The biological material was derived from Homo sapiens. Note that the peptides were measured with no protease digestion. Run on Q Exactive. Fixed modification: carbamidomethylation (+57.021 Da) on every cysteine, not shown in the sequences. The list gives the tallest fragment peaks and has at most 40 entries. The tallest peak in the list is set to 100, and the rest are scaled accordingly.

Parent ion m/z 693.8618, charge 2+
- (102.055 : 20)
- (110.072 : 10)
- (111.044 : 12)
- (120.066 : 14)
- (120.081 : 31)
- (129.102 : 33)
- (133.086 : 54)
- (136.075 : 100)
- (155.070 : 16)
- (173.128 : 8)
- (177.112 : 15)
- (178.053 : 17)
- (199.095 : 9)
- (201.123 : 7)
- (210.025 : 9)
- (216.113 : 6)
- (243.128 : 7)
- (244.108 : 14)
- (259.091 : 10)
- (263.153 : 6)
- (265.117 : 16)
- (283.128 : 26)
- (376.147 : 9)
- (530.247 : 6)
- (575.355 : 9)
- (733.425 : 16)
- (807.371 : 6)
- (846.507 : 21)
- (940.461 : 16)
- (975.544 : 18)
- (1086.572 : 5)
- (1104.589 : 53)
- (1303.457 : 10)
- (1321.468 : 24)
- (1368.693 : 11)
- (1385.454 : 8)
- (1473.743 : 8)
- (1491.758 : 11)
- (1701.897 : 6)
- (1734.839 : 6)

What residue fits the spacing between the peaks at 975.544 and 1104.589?
Here the gap is 129.045, a match for glutamate (E) with its residue mass of 129.043.

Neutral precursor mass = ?
In daltons, 1385.709, from (m/z − 1.00728) × 2.

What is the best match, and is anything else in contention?
KVSFLSALEEYT, near certain

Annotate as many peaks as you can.
* 120.066 = y1+
* 283.128 = y2+
* 575.355 = b5+
* 733.425 = b7+
* 846.507 = b8+
* 975.544 = b9+
* 1104.589 = b10+
* 102.055 = y1-H2O+
* 265.117 = y2-H2O+
* 1086.572 = b10-H2O+
* 173.128 = internal LS-CO
* 201.123 = internal LS
* 259.091 = internal EE
* 120.081 = immonium F
* 136.075 = immonium Y